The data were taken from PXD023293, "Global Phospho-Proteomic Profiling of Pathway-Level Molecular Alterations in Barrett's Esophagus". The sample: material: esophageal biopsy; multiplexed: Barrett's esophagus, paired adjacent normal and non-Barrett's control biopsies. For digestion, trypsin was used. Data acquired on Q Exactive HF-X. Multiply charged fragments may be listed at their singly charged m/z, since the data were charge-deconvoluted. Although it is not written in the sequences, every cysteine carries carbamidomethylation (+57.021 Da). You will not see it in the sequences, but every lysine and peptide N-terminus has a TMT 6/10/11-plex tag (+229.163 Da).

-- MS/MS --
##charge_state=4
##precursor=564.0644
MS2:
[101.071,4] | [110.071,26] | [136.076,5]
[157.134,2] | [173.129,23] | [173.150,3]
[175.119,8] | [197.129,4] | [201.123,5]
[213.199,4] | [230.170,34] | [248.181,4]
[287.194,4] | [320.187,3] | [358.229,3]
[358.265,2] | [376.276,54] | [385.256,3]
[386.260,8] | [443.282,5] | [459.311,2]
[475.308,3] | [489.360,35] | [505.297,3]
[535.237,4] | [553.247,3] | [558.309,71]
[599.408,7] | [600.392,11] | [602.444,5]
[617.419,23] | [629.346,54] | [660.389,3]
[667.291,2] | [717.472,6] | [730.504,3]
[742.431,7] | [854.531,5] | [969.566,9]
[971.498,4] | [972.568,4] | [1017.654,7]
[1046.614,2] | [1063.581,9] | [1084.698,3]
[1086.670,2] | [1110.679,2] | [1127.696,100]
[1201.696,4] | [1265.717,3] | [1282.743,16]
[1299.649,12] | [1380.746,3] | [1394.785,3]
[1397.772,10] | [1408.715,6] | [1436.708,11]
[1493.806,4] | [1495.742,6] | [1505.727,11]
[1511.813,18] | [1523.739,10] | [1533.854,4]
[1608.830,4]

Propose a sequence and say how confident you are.
GVGDAINN(deam)GRDHSIQIK (99%)

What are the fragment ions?
  101.071 imm Q
  110.071 imm H
  173.129 internal-SI-CO
  201.123 internal-SI
  230.170 cleaved tag
  287.194 b1
  358.265 a2
  376.276 y1
  386.260 b2
  443.282 b3
  489.360 y2
  558.309 b4
  599.408 y3-H2O
  600.392 y3-NH3
  617.419 y3
  629.346 b5
  730.504 y4
  742.431 b6
  971.498 b8
  1265.717 y9-NH3
  1282.743 y9
  1299.649 b11
  1380.746 y10-NH3
  1397.772 y10
  1408.715 a12
  1436.708 b12
  1493.806 y11-H2O
  1495.742 a13
  1505.727 b13-H2O
  1511.813 y11
  1523.739 b13

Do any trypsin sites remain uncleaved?
1 (after R10).